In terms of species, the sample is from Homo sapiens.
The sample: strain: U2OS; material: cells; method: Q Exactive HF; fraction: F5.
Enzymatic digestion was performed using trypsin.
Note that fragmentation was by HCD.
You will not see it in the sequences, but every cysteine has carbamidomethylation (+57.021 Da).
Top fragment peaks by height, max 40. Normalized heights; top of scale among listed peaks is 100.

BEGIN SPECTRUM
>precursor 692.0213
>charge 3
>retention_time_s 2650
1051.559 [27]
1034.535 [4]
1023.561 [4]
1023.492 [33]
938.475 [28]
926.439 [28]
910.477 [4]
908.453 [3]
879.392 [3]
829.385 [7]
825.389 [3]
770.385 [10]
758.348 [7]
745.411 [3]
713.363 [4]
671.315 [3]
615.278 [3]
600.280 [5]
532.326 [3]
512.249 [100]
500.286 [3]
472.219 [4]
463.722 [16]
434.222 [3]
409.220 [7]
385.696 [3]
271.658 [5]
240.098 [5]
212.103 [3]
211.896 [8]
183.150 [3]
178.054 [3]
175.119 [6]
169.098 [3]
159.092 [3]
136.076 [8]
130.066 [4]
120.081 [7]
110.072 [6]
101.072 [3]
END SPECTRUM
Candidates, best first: {"IPPNYQGPAIPPASFDAYR": "99%"}
Mods: none
Molecular formula: C97H140N24O27
Mass error: +4.9 ppm
Backbone bonds with an ion: 10 of 18
Source protein: Zinc finger protein 318 (ZNF318, Q5VUA4)
Organism: Homo sapiens
Assignments:
y1: 175.119
y3: 409.220
y5: 671.315
y6: 758.348
y7: 829.385
y8: 926.439
y8++: 463.722
y9: 1023.492
y9++: 512.249
b6: 713.363
b7: 770.385
b9: 938.475
b10: 1051.559
b10-NH3: 1034.535
a2: 183.150
a9: 910.477
a10: 1023.561
internal PA: 169.098
internal PN: 212.103
internal PPNY: 472.219
internal PPNYQ: 600.280
internal PPASFD: 615.278
imm. Q: 101.072
imm. F: 120.081
imm. Y: 136.076